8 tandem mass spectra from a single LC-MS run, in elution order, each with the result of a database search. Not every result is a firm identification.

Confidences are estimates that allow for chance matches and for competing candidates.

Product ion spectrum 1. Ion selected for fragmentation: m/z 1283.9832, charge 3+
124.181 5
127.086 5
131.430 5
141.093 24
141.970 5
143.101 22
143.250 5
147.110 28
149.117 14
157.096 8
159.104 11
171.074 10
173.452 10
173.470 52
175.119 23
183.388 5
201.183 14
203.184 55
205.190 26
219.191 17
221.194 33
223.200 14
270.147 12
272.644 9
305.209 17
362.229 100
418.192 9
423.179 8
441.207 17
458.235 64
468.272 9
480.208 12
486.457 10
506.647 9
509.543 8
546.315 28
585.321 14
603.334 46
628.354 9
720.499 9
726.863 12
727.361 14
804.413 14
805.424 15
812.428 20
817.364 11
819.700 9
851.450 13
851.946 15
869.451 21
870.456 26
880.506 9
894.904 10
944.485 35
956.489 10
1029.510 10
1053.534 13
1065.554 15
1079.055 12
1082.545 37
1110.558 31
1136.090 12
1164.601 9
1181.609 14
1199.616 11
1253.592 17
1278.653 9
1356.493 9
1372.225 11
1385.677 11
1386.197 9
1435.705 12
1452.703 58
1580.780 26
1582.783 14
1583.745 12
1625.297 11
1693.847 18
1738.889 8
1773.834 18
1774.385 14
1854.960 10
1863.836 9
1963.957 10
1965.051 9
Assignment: [+304.2054]-GPSGPP[+15.9949]GP[+15.9949]DGNK[+304.2054]GEP[+15.9949]GVLGAP[+15.9949]GTAGPSGPSGLPGER, 70%
Interpreted peaks: y1 at 175.119; y4 at 458.235; y8 at 812.428; y9 at 869.451; y10 at 956.489; y11 at 1053.534; y12 at 1110.558; y13 at 1181.609; y16 at 1452.703; y16(2+) at 726.863; y18 at 1580.780; y19 at 1693.847; b1 at 362.229; b3 at 546.315; b4 at 603.334; b7 at 870.456; b12(2+) at 851.450; b14(2+) at 944.485; b16(2+) at 1029.510; b17(2+) at 1079.055; b20(2+) at 1199.616; y4-NH3 at 441.207; y16-NH3 at 1435.705; b4-H2O at 585.321; int. GV at 157.096; int. P[+15.9949]G at 171.074; int. P[+15.9949]GV at 270.147; y16(2+) 13C at 727.361; b12(2+) 13C at 851.946

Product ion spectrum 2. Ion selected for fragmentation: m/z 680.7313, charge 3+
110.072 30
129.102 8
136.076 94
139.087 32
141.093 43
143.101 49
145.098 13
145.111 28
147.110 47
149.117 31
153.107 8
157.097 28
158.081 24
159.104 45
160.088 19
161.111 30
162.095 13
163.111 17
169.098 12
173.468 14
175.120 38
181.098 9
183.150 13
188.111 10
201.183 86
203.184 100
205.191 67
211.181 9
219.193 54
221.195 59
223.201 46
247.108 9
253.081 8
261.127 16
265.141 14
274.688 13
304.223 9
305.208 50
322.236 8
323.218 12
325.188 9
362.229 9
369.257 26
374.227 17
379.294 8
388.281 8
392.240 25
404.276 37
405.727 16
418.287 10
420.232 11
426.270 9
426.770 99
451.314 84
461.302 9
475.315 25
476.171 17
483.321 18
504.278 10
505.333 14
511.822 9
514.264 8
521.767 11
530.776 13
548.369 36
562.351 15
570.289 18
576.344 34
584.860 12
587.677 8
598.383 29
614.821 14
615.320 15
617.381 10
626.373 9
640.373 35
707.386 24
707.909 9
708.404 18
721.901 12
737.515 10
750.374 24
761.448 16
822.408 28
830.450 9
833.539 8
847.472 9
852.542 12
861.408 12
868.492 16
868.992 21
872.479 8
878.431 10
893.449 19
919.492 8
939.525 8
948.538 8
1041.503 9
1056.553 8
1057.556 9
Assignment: [+304.2054]-K[+304.2054]DLGEQYFK[+304.2054], 99%
Precursor mass error: -4.8 ppm
Interpreted peaks: y1 at 451.314; y2 at 598.383; y3 at 761.448; b1 at 737.515; b1(2+) at 369.257; b2 at 852.542; b2(2+) at 426.770; b3(2+) at 483.321; b4(2+) at 511.822; b5(2+) at 576.344; b6(2+) at 640.373; b7(2+) at 721.901; y4-NH3 at 872.479; y6-H2O at 1057.556; Imm-Y at 136.076

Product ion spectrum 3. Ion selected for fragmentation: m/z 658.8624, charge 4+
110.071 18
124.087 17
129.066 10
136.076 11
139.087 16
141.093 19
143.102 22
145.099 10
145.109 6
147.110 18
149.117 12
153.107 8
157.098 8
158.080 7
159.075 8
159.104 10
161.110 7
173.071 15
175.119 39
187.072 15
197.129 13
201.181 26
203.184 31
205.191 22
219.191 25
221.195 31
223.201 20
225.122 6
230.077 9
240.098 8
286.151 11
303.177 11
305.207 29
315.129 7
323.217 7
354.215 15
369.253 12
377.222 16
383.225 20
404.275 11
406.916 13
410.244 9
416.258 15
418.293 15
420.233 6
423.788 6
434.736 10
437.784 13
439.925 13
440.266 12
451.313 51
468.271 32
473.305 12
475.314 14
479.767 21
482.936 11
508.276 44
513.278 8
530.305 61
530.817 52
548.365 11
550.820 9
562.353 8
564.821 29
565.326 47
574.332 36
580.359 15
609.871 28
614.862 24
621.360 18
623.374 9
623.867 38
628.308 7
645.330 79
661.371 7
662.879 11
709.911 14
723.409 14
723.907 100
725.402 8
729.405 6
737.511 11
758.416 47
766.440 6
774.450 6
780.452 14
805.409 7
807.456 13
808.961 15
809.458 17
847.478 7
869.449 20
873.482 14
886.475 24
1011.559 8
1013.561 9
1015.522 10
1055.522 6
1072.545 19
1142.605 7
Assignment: [+304.2054]-K[+304.2054]HADSVAELGEQIDNLQR via the M+1 peak, 99%
Interpreted peaks: y1 at 175.119; y2 at 303.177; y3 at 416.258; y4 at 530.305; y5 at 645.330; y6 at 758.416; y7 at 886.475; y8 at 1015.522; y9 at 1072.545; b1 at 737.511; b1(2+) at 369.253; b2(2+) at 437.784; b3(2+) at 473.305; b4(2+) at 530.817; b4(3+) at 354.215; b5(2+) at 574.332; b5(3+) at 383.225; b6(2+) at 623.867; b7(3+) at 439.925; b8(2+) at 723.907; b8(3+) at 482.936; b9(2+) at 780.452; b10(2+) at 808.961; b11(2+) at 873.482; y2-NH3 at 286.151; y4-NH3 at 513.278; y5-NH3 at 628.308; y7-NH3 at 869.449; y7-H2O(2+) at 434.736; y9-NH3 at 1055.522; b5-H2O(2+) at 565.326; b6-H2O(2+) at 614.862; int. AD-CO at 159.075; int. AD at 187.072; int. DN at 230.077; int. GEQ at 315.129; Imm-H at 110.071; b10(2+) 13C at 809.458

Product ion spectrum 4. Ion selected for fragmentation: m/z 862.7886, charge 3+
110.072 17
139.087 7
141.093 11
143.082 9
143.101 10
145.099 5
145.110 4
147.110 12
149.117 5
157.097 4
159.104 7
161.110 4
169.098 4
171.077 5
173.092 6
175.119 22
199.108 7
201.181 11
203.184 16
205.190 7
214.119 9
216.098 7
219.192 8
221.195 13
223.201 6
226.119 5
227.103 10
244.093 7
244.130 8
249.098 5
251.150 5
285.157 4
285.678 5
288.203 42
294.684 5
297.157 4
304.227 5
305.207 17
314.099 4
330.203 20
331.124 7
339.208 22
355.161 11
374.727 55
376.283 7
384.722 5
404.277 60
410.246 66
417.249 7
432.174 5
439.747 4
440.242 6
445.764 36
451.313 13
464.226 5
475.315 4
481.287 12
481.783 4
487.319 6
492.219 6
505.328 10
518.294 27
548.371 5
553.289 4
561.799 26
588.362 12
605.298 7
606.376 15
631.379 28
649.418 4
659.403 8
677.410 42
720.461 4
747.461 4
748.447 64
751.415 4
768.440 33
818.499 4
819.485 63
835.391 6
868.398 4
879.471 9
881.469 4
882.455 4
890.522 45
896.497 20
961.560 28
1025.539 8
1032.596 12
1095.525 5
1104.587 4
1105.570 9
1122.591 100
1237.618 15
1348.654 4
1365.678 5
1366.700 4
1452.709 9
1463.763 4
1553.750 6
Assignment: [+304.2054]-VTTAAAAAATSQDPEQHLTELR via the M+1 peak, 99%
Protein: COP9 signalosome subunit 7A (COPS7A, A0A5G2QKU4) | Taxon: Sus scrofa
Interpreted peaks: y1 at 175.119; y2 at 288.203; y3 at 417.249; y4 at 518.294; y5 at 631.379; y6 at 768.440; y6(2+) at 384.722; y7 at 896.497; y8 at 1025.539; y9 at 1122.591; y9(2+) at 561.799; y10 at 1237.618; y11 at 1365.678; y12 at 1452.709; y13 at 1553.750; b1 at 404.277; b2 at 505.328; b3 at 606.376; b4 at 677.410; b5 at 748.447; b6 at 819.485; b7 at 890.522; b8 at 961.560; b9 at 1032.596; b13 at 1463.763; y6-NH3 at 751.415; y7-NH3 at 879.471; y7-H2O(2+) at 439.747; y7-NH3(2+) at 440.242; y9-H2O at 1104.587; y9-NH3 at 1105.570; y9-NH3(2+) at 553.289; y11-NH3 at 1348.654; b2-H2O at 487.319; b3-H2O at 588.362; b4-H2O at 659.403; a1 at 376.283; a4 at 649.418; a5 at 720.461; int. AA at 143.082; int. TA-CO at 145.099; int. TA at 173.092; int. PE-CO at 199.108; int. AAA at 214.119; int. SQ at 216.098; int. TAA-H2O at 226.119; int. PE at 227.103; int. QD at 244.093; int. TAA at 244.130; int. HL at 251.150; int. AAAA at 285.157; int. SQD at 331.124; int. PEQ at 355.161; int. TSQD at 432.174; int. PEQH at 492.219; Imm-H at 110.072

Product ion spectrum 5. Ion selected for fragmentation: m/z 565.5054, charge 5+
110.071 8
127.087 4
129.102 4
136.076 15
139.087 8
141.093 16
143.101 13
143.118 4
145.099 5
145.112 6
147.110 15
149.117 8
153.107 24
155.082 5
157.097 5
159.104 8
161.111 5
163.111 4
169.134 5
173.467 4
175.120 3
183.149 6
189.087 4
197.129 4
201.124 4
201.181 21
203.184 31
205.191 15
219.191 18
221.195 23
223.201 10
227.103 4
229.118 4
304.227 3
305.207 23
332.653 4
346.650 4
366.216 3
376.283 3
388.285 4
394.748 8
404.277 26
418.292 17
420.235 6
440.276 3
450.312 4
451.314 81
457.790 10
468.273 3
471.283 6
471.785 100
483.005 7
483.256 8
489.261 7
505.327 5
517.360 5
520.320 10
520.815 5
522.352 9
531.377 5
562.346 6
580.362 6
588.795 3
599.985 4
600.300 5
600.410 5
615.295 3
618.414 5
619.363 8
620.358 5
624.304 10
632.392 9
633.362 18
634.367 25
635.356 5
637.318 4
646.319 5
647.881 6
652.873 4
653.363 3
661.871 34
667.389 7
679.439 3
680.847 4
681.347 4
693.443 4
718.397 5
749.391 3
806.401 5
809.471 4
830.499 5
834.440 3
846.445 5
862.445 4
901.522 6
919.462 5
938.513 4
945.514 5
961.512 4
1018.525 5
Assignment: [+304.2054]-VLDRPGPPEGPLAVSEVTSEK[+304.2054], carrying a potassium ion in place of a proton (+37.956 Da) at an undetermined site, 90%
Interpreted peaks: y1 at 451.314; y2 at 580.362; y3 at 667.389; y9(2+) at 646.319; y17(2+) at 1018.525; b1 at 404.277; b2 at 517.360; b3 at 632.392; b4(2+) at 394.748; b6(2+) at 471.785; b7(2+) at 520.320; b9(2+) at 633.362; b10(2+) at 661.871; y2-H2O at 562.346; y9-H2O(2+) at 637.318; b10-H2O(2+) at 652.873; b10-NH3(2+) at 653.363; a1 at 376.283

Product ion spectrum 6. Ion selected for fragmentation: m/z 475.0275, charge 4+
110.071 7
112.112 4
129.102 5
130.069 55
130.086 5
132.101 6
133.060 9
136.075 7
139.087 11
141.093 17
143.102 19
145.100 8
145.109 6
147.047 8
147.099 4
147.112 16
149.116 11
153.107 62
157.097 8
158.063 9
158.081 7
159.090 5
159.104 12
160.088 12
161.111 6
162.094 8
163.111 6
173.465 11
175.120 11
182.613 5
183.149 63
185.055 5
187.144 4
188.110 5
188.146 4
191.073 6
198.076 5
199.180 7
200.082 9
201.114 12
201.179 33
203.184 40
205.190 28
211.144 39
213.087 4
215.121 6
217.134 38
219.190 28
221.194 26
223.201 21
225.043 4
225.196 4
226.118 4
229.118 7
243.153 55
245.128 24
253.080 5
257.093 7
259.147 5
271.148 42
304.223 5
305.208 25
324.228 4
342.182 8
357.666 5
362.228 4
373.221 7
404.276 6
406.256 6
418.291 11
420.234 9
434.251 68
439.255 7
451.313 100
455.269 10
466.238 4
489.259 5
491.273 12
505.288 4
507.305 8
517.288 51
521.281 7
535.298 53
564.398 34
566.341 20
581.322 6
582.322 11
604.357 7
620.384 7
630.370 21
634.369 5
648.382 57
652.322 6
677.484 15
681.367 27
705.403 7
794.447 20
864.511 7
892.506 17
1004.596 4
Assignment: [+304.2054]-ETLPFPIIDDK[+304.2054] via the M+1 peak, 99%
Interpreted peaks: y1 at 451.313; y2 at 566.341; y3 at 681.367; y4 at 794.447; y6 at 1004.596; b1 at 434.251; b2 at 535.298; b3 at 648.382; b5 at 892.506; b2-H2O at 517.288; b3-H2O at 630.370; a1 at 406.256; a2 at 507.305; a3 at 620.384; a5 at 864.511; int. PII at 324.228; int. PIID at 439.255; tag ion at 305.208

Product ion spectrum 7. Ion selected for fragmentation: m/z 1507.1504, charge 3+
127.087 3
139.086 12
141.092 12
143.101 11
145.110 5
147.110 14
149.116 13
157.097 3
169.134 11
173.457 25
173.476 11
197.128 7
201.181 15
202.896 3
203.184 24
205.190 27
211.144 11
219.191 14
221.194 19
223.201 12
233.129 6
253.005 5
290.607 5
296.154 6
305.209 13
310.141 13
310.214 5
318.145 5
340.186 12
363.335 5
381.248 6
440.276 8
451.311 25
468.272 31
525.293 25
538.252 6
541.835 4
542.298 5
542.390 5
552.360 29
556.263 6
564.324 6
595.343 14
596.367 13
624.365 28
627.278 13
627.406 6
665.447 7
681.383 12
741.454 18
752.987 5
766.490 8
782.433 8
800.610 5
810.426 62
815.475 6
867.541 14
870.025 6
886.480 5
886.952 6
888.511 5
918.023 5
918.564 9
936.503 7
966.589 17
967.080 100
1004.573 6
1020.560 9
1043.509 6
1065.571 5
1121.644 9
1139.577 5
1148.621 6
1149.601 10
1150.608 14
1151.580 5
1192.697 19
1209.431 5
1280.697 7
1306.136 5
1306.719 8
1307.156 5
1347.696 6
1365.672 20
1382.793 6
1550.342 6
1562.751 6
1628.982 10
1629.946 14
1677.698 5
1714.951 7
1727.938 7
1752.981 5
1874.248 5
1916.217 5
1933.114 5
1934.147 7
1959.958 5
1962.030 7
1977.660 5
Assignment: [+304.2054]-YGVGEPLESEPVLAVDPYGPPDPPK[+304.2054]NPEVTTITK[+304.2054] via the M+1 peak, 99%
Interpreted peaks: y1 at 451.311; y2 at 552.360; y3 at 665.447; y4 at 766.490; y5 at 867.541; y8 at 1192.697; y10(2+) at 870.025; y11(2+) at 918.564; y12(2+) at 967.080; y15(2+) at 1121.644; b1 at 468.272; b2 at 525.293; b3 at 624.365; b4 at 681.383; b5 at 810.426; b7 at 1020.560; b8 at 1149.601; b10 at 1365.672; a1 at 440.276; a3 at 596.367; a5 at 782.433; int. GV at 157.097; int. PV-CO at 169.134; int. PV at 197.128; int. PL at 211.144; int. PYG at 318.145; int. EPL at 340.186; int. PVLA at 381.248; int. PVLAVD at 595.343; int. PPK[+304.2054] at 627.406; int. PPK[+304.2054]N at 741.454; tag ion at 305.209; b8 13C at 1150.608

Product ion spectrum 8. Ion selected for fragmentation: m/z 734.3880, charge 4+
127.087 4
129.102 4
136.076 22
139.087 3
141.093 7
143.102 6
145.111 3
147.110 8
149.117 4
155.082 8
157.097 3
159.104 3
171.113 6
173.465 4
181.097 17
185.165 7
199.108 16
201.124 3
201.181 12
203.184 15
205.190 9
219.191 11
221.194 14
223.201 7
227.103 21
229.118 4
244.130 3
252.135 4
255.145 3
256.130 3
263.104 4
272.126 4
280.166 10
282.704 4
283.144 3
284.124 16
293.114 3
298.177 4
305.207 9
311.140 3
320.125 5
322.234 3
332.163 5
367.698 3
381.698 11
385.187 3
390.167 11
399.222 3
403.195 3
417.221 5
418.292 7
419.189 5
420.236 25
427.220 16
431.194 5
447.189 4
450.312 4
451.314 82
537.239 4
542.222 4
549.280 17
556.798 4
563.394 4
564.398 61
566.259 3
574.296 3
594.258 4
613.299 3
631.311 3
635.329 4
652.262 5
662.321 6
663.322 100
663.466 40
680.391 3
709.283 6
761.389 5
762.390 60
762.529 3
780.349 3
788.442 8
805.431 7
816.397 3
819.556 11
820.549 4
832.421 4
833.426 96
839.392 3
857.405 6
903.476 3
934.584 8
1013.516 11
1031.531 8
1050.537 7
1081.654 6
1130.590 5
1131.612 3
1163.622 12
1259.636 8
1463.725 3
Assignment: [+304.2054]-DENVAPTVEFGPEYFDGVVIK[+304.2054] via the M+1 peak, 99%
Interpreted peaks: y1 at 451.314; y2 at 564.398; y2(2+) at 282.704; y3 at 663.466; y4 at 762.529; y5 at 819.556; y6 at 934.584; y7 at 1081.654; b1 at 420.236; b2 at 549.280; b3 at 663.322; b4 at 762.390; b5 at 833.426; b7 at 1031.531; b8 at 1130.590; b9 at 1259.636; b11 at 1463.725; b5-NH3 at 816.397; b7-H2O at 1013.516; a3 at 635.329; a5 at 805.431; int. GP-CO at 127.087; int. GV-CO at 129.102; int. GP at 155.082; int. GV at 157.097; int. VA at 171.113; int. PT-H2O at 181.097; int. PT at 199.108; int. TV at 201.124; int. PE at 227.103; int. VE at 229.118; int. FD at 263.104; int. PTV-H2O at 280.166; int. YF-CO at 283.144; int. GPE at 284.124; int. EY at 293.114; int. PTV at 298.177; int. YF at 311.140; int. FDG at 320.125; int. PEY at 390.167; int. FDGV at 419.189; int. PTVE at 427.220; int. EFGP at 431.194; int. PEYFD at 652.262; int. PEYFDG at 709.283; Imm-Y at 136.076

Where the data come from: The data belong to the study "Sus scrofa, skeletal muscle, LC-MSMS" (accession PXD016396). The sample under study is from Sus scrofa domesticus. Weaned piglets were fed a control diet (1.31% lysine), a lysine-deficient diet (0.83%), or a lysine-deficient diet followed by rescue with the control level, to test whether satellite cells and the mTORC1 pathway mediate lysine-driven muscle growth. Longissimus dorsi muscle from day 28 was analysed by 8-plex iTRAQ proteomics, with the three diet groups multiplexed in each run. Muscle lysed in SDS/urea buffer with PMSF, reduced with TCEP, alkylated with iodoacetamide, trypsin digested, iTRAQ 8-plex labelled, pooled and fractionated; nano-LC-MS/MS on an Orbitrap instrument. Experimental condition: run type: fraction series; strain: Duroc x Landrace x Large White crossbred; material: longissimus dorsi skeletal muscle; multiplexed diets: control (1.31% lysine), lysine deficiency (0.83% lysine), lysine rescue, pooled reference; fraction: 12. Digest: trypsin. Instrument: Orbitrap Fusion (fragmentation by HCD).